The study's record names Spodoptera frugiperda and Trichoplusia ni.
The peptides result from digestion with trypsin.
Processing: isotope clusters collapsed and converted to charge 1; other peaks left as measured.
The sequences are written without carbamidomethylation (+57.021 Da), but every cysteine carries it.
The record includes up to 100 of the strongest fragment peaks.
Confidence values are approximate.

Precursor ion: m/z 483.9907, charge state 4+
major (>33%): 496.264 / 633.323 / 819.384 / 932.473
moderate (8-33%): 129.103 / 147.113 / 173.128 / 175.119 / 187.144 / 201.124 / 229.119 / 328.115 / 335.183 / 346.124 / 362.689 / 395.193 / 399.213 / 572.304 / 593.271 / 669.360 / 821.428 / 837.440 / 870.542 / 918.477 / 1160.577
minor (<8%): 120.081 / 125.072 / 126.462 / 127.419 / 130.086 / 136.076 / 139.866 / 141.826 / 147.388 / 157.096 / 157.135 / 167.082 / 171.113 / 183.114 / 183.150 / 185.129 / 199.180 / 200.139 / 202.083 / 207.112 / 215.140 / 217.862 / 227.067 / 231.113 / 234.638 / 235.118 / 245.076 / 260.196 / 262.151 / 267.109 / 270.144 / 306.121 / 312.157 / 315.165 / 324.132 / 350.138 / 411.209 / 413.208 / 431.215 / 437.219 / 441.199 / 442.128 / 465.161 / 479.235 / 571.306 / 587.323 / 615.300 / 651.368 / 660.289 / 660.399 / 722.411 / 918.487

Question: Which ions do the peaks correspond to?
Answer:
ion	m/z
int. LG	171.11
int. IS-CO	173.13
y(1)	175.12
int. IS-H2O	183.11
int. TI-CO	187.14
int. IS	201.12
int. SN	202.08
int. TI	215.14
b(2)-H2O	227.07
int. ID	229.12
int. HP	235.12
b(2)	245.08
y(2)	262.15
int. EH	267.11
int. GEH-H2O	306.12
int. ISN	315.17
int. GEH	324.13
b(3)-H2O	328.12
b(3)	346.12
y(3)	399.21
b(4)-H2O	441.20
y(4)-NH3	479.24
y(4)	496.26
y(5)	633.32
b(6)	660.29
y(7)	819.38
y(8)	932.47
y(10)	1160.58

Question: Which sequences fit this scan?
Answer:
1. EDTISNIDILGEHPHSR | near certain

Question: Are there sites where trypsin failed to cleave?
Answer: None present.

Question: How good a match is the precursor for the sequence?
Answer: m/z (calc) = 483.9907; error = 0.0 ppm.

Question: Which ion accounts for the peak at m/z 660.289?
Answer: The peak at m/z 660.289 belongs to b(6), i.e. the first 6 residues (EDTISN), charge 1+.